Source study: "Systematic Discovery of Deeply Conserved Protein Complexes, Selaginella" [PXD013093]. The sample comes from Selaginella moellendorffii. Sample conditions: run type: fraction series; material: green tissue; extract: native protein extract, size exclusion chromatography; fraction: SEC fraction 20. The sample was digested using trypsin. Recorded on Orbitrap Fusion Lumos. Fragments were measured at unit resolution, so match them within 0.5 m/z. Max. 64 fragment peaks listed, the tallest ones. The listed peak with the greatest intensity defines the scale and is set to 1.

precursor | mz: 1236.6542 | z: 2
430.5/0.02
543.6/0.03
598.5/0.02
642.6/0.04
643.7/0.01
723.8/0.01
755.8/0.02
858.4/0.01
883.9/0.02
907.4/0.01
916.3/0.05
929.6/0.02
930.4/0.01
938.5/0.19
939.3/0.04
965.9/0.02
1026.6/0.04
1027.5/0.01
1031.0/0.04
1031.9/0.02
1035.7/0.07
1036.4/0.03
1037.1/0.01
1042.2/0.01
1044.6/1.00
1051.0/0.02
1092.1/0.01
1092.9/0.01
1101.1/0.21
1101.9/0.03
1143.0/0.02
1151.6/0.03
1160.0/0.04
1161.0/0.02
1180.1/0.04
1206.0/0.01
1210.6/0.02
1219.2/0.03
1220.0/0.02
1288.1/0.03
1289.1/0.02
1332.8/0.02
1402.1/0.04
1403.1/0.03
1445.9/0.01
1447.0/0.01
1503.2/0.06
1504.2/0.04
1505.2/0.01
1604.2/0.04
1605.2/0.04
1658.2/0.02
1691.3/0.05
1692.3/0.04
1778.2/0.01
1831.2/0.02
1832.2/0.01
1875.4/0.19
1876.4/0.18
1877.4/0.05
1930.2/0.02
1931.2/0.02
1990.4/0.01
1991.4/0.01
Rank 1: NGTLPDPSSTTNQEFQIVLGILK (confidence 0.99)
Chemical formula: C109H178N28O37 | Monoisotopic mass: 2471.2908 Da | Precursor mass error: +1.2 ppm | Explained intensity: 47% | Source protein: Adenosylhomocysteinase (SELMODRAFT_158886, D8SW83) | Position in protein: 160-182 | Species: Selaginella moellendorffii | Order taken from the database: N1-G2, L4-D6, P7-S8, G20-K23
Explained peaks: 430.5 = y4; 543.6 = y5; 642.6 = y6; 643.7 = y6 M+1; 755.8 = y7; 883.9 = y8; 938.5 = y17(2+); 1031.0 = y9; 1031.9 = y9 M+1; 1101.1 = y20(2+); 1151.6 = y21(2+); 1160.0 = y10; 1161.0 = y10 M+1; 1288.1 = y11; 1289.1 = y11 M+1; 1402.1 = y12; 1403.1 = y12 M+1; 1503.2 = y13; 1504.2 = y13 M+1; 1604.2 = y14; 1605.2 = y14 M+1; 1691.3 = y15; 1692.3 = y15 M+1; 1831.2 = b17; 1832.2 = b17 M+1; 1875.4 = y17; 1876.4 = y17 M+1; 1930.2 = b18; 1931.2 = b18 M+1